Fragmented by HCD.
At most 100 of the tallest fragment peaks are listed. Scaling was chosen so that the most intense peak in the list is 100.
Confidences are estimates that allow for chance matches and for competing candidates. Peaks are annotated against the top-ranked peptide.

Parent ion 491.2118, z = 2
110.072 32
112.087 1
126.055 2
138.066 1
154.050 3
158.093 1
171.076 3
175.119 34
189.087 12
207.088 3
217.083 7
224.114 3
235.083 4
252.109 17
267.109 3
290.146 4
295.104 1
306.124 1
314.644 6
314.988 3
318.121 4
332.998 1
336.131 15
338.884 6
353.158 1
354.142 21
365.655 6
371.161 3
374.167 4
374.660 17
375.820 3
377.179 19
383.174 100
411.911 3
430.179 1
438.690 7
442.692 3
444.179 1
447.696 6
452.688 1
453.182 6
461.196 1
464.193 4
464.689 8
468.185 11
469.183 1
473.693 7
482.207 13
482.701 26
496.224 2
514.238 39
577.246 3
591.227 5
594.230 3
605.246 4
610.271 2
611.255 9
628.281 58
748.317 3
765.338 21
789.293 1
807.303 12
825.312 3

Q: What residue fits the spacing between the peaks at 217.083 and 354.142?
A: Gap 137.059: histidine (H), residue mass 137.059.

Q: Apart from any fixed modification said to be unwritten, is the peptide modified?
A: No modification to report.

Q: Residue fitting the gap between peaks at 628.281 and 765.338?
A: Delta = 137.057; match: histidine (H) (residue mass 137.059).

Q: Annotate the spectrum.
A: 110.07 (immonium H) | 112.09 (immonium R-NH3) | 158.09 (y1-NH3) | 175.12 (y1) | 189.09 (a2) | 217.08 (b2) | 224.11 (internal HN-CO) | 252.11 (internal HN) | 267.11 (internal EH) | 290.15 (y2) | 314.64 (y5++) | 336.13 (b3-H2O) | 354.14 (b3) | 374.17 (y6-H2O++) | 374.66 (y6-NH3++) | 377.18 (y3) | 383.17 (y6++) | 438.69 (y7-H2O++) | 447.70 (y7++) | 468.19 (b4) | 482.21 (prec-H2O++) | 482.70 (prec-NH3++) | 496.22 (y4-H2O) | 514.24 (y4) | 577.25 (a5) | 605.25 (b5) | 610.27 (y5-H2O) | 611.26 (y5-NH3) | 628.28 (y5) | 748.32 (y6-NH3) | 765.34 (y6) | 789.29 (b7-H2O) | 807.30 (b7)

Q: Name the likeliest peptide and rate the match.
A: {"SEHNHSDR": "99%"}

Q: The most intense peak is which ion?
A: Identity of m/z 383.174: y6++ - the last 6 residues (HNHSDR), charge 2+.

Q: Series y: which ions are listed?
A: y1, y2, y3, y4, y5, y6 and y7.